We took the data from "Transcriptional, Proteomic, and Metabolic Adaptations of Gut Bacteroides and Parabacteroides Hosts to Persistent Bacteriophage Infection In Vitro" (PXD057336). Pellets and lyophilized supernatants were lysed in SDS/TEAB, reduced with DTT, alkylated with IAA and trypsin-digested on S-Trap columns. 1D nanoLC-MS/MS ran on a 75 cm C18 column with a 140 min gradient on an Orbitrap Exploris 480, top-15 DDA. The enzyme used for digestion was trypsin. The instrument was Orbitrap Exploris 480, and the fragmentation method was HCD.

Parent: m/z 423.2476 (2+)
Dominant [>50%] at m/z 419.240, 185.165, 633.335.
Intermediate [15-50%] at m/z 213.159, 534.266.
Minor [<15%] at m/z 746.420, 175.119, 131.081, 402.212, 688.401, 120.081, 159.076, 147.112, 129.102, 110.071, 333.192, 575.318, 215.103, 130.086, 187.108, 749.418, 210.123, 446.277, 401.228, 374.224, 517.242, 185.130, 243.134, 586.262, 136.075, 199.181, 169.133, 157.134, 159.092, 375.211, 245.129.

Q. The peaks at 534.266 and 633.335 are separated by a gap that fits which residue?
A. The step is 99.069; valine (V) has residue mass 99.068 and matches it.

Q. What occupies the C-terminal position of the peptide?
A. Arginine, i.e. R.

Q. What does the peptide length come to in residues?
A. 7 residues in total.

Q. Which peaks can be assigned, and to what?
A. 120.081 = imm. F | 175.119 = y1 | 185.165 = a2 | 187.108 = int. VD-CO | 213.159 = b2 | 215.103 = int. VD | 245.129 = int. PF | 401.228 = y3-H2O | 402.212 = y3-NH3 | 419.240 = y3 | 517.242 = y4-NH3 | 534.266 = y4 | 633.335 = y5 | 746.420 = y6

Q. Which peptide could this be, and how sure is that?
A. VIVDPFR - near certain

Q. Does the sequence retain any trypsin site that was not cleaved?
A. No missed cleavages.